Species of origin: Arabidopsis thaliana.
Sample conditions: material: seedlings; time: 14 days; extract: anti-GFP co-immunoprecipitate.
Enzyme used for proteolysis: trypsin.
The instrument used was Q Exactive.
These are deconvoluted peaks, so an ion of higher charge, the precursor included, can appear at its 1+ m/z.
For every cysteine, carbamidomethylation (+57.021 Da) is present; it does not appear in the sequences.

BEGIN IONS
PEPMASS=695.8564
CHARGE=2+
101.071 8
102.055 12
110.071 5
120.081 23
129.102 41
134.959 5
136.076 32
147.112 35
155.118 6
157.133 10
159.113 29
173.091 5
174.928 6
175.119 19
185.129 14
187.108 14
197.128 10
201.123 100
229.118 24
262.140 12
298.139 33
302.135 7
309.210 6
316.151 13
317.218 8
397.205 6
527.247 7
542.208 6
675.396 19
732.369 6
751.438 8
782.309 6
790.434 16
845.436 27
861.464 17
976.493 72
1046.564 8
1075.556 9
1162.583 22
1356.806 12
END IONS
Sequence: DISVDADGTSLAVK (confidence 99%)
Mods: none
Calculated mass: 1389.6987 Da
Precursor mass error: -0.4 ppm
Cleavages seen: 8 of 13
Assigned peaks: y(1)-18 = 129.102, y(1) = 147.112, LA-28 internal = 157.133, SV-28 internal = 159.113, LA internal = 185.129, SV internal = 187.108, a(2) = 201.123, b(2) = 229.118, b(3)-18 = 298.139, SVD internal = 302.135, b(3) = 316.151, y(3) = 317.218, b(4)-18 = 397.205, y(7) = 675.396, y(8) = 790.434, y(9) = 861.464, y(10) = 976.493, y(11) = 1075.556, y(12) = 1162.583